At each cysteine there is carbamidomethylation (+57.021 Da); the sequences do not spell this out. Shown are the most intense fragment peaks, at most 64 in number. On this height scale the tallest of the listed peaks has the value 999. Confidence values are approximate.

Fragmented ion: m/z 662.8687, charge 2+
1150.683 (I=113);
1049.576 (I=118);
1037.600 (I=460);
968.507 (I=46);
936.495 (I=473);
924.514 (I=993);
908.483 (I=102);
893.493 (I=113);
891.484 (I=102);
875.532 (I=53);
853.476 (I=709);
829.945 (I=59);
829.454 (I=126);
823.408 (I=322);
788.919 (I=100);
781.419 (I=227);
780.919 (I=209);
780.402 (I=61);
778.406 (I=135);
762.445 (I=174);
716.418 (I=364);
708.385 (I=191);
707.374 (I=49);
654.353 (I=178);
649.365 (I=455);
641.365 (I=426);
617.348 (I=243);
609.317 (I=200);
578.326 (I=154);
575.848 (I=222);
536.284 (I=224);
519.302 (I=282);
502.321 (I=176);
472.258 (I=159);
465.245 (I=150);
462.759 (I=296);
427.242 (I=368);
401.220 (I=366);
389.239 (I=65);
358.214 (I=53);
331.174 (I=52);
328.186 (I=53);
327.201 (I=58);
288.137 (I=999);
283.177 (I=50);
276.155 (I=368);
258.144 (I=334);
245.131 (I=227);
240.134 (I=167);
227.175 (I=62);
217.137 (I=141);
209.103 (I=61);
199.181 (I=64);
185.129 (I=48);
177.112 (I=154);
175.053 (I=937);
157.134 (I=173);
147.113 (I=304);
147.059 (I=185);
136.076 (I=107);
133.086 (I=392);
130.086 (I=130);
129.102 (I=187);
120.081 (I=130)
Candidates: {"[Carbamyl]-MLLAHVDLIEK": 0.99}
PTMs: carbamylation on the N-terminus | Molecular formula: C59H101N15O17S | Theoretical neutral mass: 1323.7221 Da | Bonds covered: 10 of 10 | Protein match: DNA-directed RNA polymerases I, II, and III subunit RPABC5 (POLR2L, P62875) | Residues: 48-58 | Observed mass: 1323.723 Da | Residues the ladder does not order: none
Fragment annotation: 129.102 y1-H2O, 130.086 y1-NH3, 147.059 a1, 147.113 y1, 157.134 internal-LA-CO, 175.053 b1, 185.129 internal-LA, 199.181 internal-LL-CO, 209.103 internal-AH, 227.175 internal-LL, 258.144 y2-H2O, 276.155 y2, 288.137 b2, 328.186 internal-VDL, 389.239 y3, 401.220 b3, 427.242 y7 2+, 462.759 y8 2+, 465.245 internal-HVDL, 472.258 b4, 502.321 y4, 519.302 y9 2+, 575.848 y10 2+, 609.317 b5, 617.348 y5, 654.353 parent-NH3 2+, 708.385 b6, 716.418 y6, 823.408 b7, 853.476 y7, 924.514 y8, 936.495 b8, 1037.600 y9, 1049.576 b9, 1150.683 y10

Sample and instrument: Sample: Homo sapiens. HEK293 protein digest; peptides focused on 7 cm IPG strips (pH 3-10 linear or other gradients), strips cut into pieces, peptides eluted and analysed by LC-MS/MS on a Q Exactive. Conditions of this sample: run type: fraction series; strain: HEK293; material: cells; fraction: 08. The digest was prepared with trypsin. Ions fragmented via HCD.